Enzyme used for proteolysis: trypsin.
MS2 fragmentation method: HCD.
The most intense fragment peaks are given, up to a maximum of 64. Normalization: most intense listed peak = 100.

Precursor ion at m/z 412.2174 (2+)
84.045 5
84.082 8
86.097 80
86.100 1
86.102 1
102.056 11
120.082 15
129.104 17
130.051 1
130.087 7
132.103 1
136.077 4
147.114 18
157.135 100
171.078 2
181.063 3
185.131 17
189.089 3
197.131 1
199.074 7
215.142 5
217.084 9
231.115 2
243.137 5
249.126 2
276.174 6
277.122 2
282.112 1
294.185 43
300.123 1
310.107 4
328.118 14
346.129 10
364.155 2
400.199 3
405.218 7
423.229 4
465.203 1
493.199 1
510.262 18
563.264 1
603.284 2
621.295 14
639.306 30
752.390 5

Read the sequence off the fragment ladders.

Precursor (2+) at m/z 412.2174: neutral mass 822.420 Da.

y series (read from the C-terminus; start 19.018, water plus a proton):
y1 147.114: +128.096 = K
y2 294.185: +147.071 = F
y3 423.229: +129.044 = E
y4 510.262: +87.033 = S
y5 639.306: +129.044 = E
y6 752.390: +113.084 = L/I
The gap from the last y ion to the whole peptide (MH+) is 71.04, which corresponds to A

This spectrum was matched to ALESEFK, which has a computed mass of 822.412 Da. Telling L from I takes more than these masses.

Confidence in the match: 0.99
Interpreted peaks:
147.114: y1
294.185: y2
423.229: y3
510.262: y4
639.306: y5
752.390: y6
185.131: b2
129.104: y1-H2O
130.087: y1-NH3
276.174: y2-H2O
405.218: y3-H2O
621.295: y5-H2O
157.135: a2
189.089: int(ES-CO)
199.074: int(ES-H2O)
215.142: int(LE-CO)
217.084: int(ES)
243.137: int(LE)
249.126: int(EF-CO)
277.122: int(EF)
328.118: int(ESE-H2O)
346.129: int(ESE)
364.155: int(SEF)
493.199: int(ESEF)
84.045: imm. E-H2O
84.082: imm. K-NH3
86.097: imm. L/I
102.056: imm. E
120.082: imm. F